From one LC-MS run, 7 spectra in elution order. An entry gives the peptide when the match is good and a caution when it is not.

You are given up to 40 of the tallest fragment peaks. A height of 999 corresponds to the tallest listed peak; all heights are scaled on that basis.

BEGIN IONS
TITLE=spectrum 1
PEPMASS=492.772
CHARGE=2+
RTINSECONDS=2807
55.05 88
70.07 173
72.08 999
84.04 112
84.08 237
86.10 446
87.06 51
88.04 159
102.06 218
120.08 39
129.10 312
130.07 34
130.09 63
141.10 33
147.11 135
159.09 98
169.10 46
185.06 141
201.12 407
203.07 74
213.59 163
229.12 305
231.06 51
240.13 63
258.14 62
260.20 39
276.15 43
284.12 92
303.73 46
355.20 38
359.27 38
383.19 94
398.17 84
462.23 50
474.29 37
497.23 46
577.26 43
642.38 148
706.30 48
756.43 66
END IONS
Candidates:
- VENPADVLK (confident)
Mods: none; Formula: C43H73N11O15
Identified fragments: 147.11 y1 | 260.20 y2 | 359.27 y3 | 474.29 y4 | 642.38 y6 | 756.43 y7 | 229.12 b2 | 129.10 y1-H2O | 130.09 y1-NH3 | 201.12 a2 | 141.10 int(PA-CO) | 169.10 int(PA) | 284.12 int(PAD) | 383.19 int(PADV) | 398.17 int(NPAD) | 70.07 imm. P | 72.08 imm. V | 84.04 imm. E-H2O | 84.08 imm. K-NH3 | 86.10 imm. L/I | 87.06 imm. N | 88.04 imm. D | 102.06 imm. E

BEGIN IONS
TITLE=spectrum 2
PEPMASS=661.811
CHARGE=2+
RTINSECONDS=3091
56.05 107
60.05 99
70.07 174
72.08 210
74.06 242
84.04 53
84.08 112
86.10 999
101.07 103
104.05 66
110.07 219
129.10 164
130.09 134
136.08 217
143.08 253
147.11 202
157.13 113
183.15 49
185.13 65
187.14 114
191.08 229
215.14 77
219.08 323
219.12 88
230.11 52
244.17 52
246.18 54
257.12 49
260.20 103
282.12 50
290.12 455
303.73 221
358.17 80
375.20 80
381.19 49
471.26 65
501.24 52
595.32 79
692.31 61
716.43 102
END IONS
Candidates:
- SMAIIDSDDDLK (fairly confident)
Mods: none; Formula: C54H91N13O23S; Protein: Carbamoyl phosphate synthase large chain (carB, A0ABM9MYW1); Protein positions: 716-727
Identified fragments: 147.11 y1 | 260.20 y2 | 692.31 y6 | 219.08 b2 | 290.12 b3 | 129.10 y1-H2O | 130.09 y1-NH3 | 60.05 a1 | 191.08 a2 | 157.13 int(AI-CO) | 185.13 int(AI) | 84.08 imm. K-NH3 | 86.10 imm. L/I | 104.05 imm. M

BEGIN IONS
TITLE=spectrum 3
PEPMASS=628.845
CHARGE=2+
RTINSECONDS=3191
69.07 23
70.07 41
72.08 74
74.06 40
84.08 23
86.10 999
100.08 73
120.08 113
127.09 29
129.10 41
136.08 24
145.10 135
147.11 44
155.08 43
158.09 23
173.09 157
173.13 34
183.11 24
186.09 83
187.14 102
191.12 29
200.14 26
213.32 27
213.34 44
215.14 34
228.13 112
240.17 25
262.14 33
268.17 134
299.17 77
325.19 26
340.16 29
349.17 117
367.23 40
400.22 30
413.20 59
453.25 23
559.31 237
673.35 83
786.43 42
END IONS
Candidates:
- ATINALNPLSDK (confident)
Mods: none; Formula: C54H93N15O19; Protein: Exopolysaccharide export protein/domain GumC/Wzc1 (GumC) (R53137_KAKDMLNK_00104, A0ABN9YNG7); Protein positions: 3316-3327
Identified fragments: 147.11 y1 | 262.14 y2 | 349.17 y3 | 559.31 y5 | 673.35 y6 | 786.43 y7 | 173.09 b2 | 400.22 b4 | 129.10 y1-H2O | 155.08 b2-H2O | 268.17 b3-H2O | 453.25 b5-H2O | 145.10 a2 | 158.09 int(NA-CO) | 186.09 int(NA) | 187.14 int(TI-CO) | 200.14 int(IN-CO) | 215.14 int(TI) | 228.13 int(IN) | 299.17 int(INA) | 325.19 int(LNP) | 413.20 int(PLSD) | 70.07 imm. P | 74.06 imm. T | 84.08 imm. K-NH3 | 86.10 imm. L/I

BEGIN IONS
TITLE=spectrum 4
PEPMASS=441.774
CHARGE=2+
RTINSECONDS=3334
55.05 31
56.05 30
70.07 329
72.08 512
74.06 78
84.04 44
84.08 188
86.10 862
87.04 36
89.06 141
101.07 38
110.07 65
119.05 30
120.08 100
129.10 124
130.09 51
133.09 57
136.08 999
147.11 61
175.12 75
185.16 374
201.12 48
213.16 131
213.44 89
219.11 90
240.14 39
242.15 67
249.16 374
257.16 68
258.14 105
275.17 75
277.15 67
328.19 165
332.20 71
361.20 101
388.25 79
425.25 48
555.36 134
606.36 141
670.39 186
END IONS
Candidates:
- VLDIPLGR (fairly confident)
Mods: none; Formula: C40H71N11O11
Identified fragments: 175.12 y1 | 555.36 y5 | 670.39 y6 | 213.16 b2 | 328.19 b3 | 425.25 y4-NH3 | 185.16 a2 | 70.07 imm. P | 72.08 imm. V | 86.10 imm. L/I

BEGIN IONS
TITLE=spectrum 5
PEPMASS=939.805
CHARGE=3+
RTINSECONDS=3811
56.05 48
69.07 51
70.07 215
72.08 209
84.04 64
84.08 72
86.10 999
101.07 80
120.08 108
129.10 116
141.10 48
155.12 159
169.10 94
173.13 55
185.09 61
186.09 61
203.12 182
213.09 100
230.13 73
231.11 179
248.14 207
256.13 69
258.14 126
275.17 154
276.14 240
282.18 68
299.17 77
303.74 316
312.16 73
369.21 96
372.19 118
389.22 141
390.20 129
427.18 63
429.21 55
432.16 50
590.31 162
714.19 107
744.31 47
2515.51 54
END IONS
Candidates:
- QFLGQMDKPDVDSIDGLSPAISIDQK (tentative)
Identified fragments: 275.17 y2 | 390.20 y3 | 590.31 y5 | 276.14 b2 | 389.22 b3 | 129.10 y1-H2O | 258.14 y2-NH3 | 372.19 b3-NH3 | 429.21 b4-NH3 | 101.07 a1 | 248.14 a2 | 141.10 int(PA-CO) | 169.10 int(PA) | 185.09 int(SP) | 186.09 int(GQ) | 213.09 int(PD) | 256.13 int(SPA) | 282.18 int(PAI) | 299.17 int(LGQ) | 312.16 int(PDV) | 369.21 int(LSPA) | 427.18 int(PDVD) | 70.07 imm. P | 72.08 imm. V | 84.04 imm. Q-NH3 | 84.08 imm. K-NH3 | 86.10 imm. L/I | 120.08 imm. F

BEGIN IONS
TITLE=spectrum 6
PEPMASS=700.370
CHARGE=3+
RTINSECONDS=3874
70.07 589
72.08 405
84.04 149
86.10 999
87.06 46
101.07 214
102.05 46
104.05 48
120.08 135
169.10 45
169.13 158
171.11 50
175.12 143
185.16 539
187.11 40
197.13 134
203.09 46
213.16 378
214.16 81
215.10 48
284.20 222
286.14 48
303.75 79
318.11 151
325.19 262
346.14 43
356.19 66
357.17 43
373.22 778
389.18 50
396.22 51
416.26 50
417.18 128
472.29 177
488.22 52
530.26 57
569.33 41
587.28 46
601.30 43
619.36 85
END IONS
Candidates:
- IVAMDVAPVQIDNNFVPTR (fairly confident)
Mods: none; Formula: C93H151N25O28S
Identified fragments: 175.12 y1 | 373.22 y3 | 472.29 y4 | 619.36 y5 | 213.16 b2 | 284.20 b3 | 530.26 b5 | 356.19 y3-NH3 | 185.16 a2 | 169.10 int(AP) | 169.13 int(PV-CO) | 171.11 int(VA) | 187.11 int(DV-CO) | 197.13 int(PV) | 203.09 int(AM) | 215.10 int(DV) | 286.14 int(DVA) | 318.11 int(AMD) | 325.19 int(PVQ) | 346.14 int(MDV) | 357.17 int(QID) | 396.22 int(APVQ) | 417.18 int(VAMD) | 70.07 imm. P | 72.08 imm. V | 84.04 imm. Q-NH3 | 86.10 imm. L/I | 87.06 imm. N | 101.07 imm. Q | 104.05 imm. M | 120.08 imm. F

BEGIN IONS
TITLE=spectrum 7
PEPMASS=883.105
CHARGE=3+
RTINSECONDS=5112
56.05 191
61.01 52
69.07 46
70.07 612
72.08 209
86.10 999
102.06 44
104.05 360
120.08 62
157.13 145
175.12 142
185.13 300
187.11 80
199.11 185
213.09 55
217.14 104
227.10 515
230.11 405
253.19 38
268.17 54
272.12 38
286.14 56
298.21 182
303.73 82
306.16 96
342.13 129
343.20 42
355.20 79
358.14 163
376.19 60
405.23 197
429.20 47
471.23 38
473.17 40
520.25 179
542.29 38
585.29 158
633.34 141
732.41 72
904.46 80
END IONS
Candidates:
- ALLFDEPTSALDPEMIGDVLDVMR (fairly confident)
Mods: none; Formula: C116H187N27O39S2
Identified fragments: 175.12 y1 | 306.16 y2 | 405.23 y3 | 520.25 y4 | 633.34 y5 | 732.41 y6 | 904.46 y8 | 185.13 b2 | 298.21 b3 | 157.13 a2 | 199.11 int(PT) | 213.09 int(DP) | 227.10 int(EP) | 272.12 int(GDV) | 286.14 int(PTS) | 342.13 int(DEP) | 358.14 int(PEM) | 376.19 int(LFD) | 471.23 int(PEMI) | 473.17 int(DPEM) | 585.29 int(PTSALD) | 70.07 imm. P | 72.08 imm. V | 86.10 imm. L/I | 102.06 imm. E | 104.05 imm. M | 120.08 imm. F

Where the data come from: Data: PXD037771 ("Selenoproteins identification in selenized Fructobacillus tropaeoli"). The material is from Fructobacillus tropaeoli. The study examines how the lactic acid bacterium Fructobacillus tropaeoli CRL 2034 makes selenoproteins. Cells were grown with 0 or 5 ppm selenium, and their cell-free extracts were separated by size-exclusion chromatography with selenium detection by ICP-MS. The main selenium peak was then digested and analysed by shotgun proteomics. Recorded for this sample: strain: CRL 2034; material: cell-free extract; medium: MRSf; time: 24 h growth; extract: size-exclusion chromatography selenium peak fraction, trypsin digest. Digestion: trypsin. MS2 spectra: HCD, acquired on Q Exactive HF.